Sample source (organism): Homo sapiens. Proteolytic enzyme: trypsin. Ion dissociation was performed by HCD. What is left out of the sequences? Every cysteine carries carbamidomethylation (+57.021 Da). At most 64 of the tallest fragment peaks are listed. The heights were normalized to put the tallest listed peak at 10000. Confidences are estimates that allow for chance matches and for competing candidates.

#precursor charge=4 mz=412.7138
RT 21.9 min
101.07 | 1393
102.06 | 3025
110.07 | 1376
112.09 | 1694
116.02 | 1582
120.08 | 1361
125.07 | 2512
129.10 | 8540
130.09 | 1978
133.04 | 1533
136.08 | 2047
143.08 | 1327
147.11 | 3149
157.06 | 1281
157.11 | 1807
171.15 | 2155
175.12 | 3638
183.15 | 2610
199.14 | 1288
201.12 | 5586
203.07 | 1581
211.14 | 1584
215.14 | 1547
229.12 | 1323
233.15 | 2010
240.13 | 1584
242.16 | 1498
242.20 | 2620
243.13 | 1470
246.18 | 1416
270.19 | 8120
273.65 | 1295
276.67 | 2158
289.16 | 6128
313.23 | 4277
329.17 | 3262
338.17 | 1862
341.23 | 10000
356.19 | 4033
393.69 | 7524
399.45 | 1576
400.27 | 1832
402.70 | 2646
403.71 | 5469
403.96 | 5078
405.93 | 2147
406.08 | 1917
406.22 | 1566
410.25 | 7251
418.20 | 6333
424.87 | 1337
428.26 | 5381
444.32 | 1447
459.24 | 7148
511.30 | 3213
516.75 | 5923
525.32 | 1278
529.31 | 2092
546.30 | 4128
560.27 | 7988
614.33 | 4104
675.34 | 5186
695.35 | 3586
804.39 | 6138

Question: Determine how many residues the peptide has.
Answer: A total of 14 residues.

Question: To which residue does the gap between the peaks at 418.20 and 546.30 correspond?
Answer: The two peaks differ by 128.10; this matches lysine (K), residue mass 128.09.

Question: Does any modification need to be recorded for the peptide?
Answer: No modifications to list.

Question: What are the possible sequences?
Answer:
* RLASTSDIEEKENR - 99%

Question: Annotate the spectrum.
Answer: [(102.06, "immonium E"), (112.09, "immonium R-NH3"), (157.11, "y1-H2O"), (175.12, "y1"), (201.12, "internal DI-CO"), (203.07, "internal SD"), (215.14, "internal IE-CO"), (229.12, "internal DI"), (242.20, "a2"), (243.13, "internal IE"), (270.19, "b2"), (273.65, "y4++"), (289.16, "y2"), (313.23, "a3"), (329.17, "y5-H2O++"), (338.17, "y5++"), (341.23, "b3"), (393.69, "y6-H2O++"), (400.27, "a4"), (402.70, "y6++"), (410.25, "b4-H2O"), (418.20, "y3"), (428.26, "b4"), (459.24, "y7++"), (511.30, "b5-H2O"), (516.75, "y8++"), (529.31, "b5"), (546.30, "y4"), (560.27, "y9++"), (675.34, "y5"), (804.39, "y6")]